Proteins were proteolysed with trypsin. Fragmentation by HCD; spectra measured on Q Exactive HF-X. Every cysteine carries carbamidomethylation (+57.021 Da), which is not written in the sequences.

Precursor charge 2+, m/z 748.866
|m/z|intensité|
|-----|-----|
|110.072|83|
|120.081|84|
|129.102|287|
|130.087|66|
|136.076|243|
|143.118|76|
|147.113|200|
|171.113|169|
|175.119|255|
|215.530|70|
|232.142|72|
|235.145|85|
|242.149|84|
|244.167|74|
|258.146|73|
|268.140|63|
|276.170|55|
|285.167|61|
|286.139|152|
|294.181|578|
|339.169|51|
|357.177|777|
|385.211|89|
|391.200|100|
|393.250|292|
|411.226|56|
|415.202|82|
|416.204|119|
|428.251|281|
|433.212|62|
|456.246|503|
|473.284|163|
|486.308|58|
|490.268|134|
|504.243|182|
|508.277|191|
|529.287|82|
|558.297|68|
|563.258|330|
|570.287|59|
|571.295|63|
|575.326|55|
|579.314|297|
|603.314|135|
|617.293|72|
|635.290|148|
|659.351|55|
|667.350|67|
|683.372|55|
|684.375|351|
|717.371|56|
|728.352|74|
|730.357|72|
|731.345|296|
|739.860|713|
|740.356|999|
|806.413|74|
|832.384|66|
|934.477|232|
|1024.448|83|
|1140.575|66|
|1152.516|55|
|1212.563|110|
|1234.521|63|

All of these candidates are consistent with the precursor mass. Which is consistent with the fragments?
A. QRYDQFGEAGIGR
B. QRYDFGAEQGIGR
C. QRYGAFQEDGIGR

The answer is A. Compare the matched b and y ions: 11 for A, 8 for B and 5 for C.

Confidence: 99%
Fragment annotation: 175.119 = y_1+, 232.142 = y_2+, 473.284 = y_5+, 659.351 = y_7+, 806.413 = y_8+, 934.477 = y_9+, 1212.563 = y_11+, 285.167 = b_2+, 563.258 = b_4+, 1024.448 = b_8+, 1152.516 = b_10+, 268.140 = b_2-NH3+, 739.860 = precursor-H2O++, 740.356 = precursor-NH3++, 242.149 = int(AGI), 120.081 = imm F, 136.076 = imm Y